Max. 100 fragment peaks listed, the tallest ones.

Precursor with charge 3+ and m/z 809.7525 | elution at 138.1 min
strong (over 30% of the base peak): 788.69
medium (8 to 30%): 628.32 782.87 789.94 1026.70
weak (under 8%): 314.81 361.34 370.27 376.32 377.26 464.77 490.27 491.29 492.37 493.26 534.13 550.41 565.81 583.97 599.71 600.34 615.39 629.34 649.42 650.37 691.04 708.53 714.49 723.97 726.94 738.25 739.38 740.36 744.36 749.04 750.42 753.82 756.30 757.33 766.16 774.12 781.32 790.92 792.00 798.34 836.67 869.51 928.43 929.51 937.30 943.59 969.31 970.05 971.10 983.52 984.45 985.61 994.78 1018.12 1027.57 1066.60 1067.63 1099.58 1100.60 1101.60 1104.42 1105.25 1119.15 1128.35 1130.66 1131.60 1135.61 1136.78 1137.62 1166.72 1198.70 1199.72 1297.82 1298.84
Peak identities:
314.81,y3(2+)
376.32,y1
377.26,b1
491.29,y2
599.71,b8(2+)
615.39,y8(2+)
628.32,y3
629.34,y3 M+1
650.37,b3
739.38,y4-NH3
740.36,y4-NH3 M+1
756.30,y4
757.33,y4 M+1
781.32,b4
836.67,b12(2+)
928.43,b5
929.51,b5 M+1
985.61,b6
1026.70,b15(2+)
1099.58,b7
1100.60,b7 M+1
1198.70,b8
1199.72,b8 M+1
1297.82,b9
1298.84,b9 M+1
Candidate: [TMT6plex]-FIC[Carbamidomethyl]MFGNVVM[Oxidation]NIQHDK[TMT6plex] (confident, 99%)
Modified residues: a TMT 6/10/11-plex tag on the N-terminus, carbamidomethylation on C3, oxidation on M10 and a TMT 6/10/11-plex tag on K16 | Chemical formula: C102[13C]8H173N25[15N]2O28S3 | Theoretical neutral mass: 2426.2315 Da | Precursor mass error: +1.7 ppm | Backbone bonds with an ion: 12 of 15 | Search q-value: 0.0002 | Source protein: Pyruvate, phosphate dikinase (PPDK, A0SNX6) | Position in protein: 131-146 | Neutral mass: 2426.236 Da

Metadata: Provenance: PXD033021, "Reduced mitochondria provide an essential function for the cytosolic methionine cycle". Sample from Paratrimastix pyriformis. Recorded for this sample: material: cells; tmt channels: differential centrifugation subcellular fractions (LOPIT). The protein sample was treated with trypsin for digestion. Fragment spectra were generated by CID and measured on Orbitrap Fusion. Fragments were measured at unit resolution, so match them within 0.5 m/z.